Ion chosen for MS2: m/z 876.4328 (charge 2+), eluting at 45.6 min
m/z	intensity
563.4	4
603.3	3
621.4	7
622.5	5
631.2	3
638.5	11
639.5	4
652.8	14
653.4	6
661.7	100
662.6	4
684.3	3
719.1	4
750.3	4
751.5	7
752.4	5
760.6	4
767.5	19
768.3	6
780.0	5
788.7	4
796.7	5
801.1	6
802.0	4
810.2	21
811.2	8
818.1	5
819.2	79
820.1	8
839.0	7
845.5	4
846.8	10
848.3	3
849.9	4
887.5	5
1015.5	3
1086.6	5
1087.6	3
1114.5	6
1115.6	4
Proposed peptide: DTVDFAAQHEHLRRG
Probability: 0.99
Elemental formula: C74H114N26O24
Precursor mass error: +0.6 ppm
Matched intensity: 63%
Cleavages seen: 5 of 14
Protein: Lysine--tRNA ligase, cytoplasmic (krs1, Q9UUE6)
Location: 164-178
Precursor neutral mass: 1750.851 Da
Residues whose order the peaks leave open: T2-D4, F5-Q8, H11-G15
Assigned peaks: y5+ at 638.5 | y6+ at 767.5 | y11++ at 661.7 | y14++ at 819.2 | b8+ at 848.3 | b10+ at 1114.5 | y7-NH3+ at 887.5 | y14-H2O++ at 810.2 | b6-H2O+ at 631.2 | y5+ isotope at 639.5 | y6+ isotope at 768.3 | b10+ isotope at 1115.6

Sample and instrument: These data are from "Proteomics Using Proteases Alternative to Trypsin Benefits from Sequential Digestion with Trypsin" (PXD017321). The sample analysed here came from Schizosaccharomyces pombe OY26. Sample conditions: strain: oy26; material: whole cell lysate; extract: in-gel digest with AspN. The digest was prepared with Asp-N. Instrument: LTQ Orbitrap Elite; fragmentation: CID. Fragment masses are of low resolution, good to about 0.5 m/z.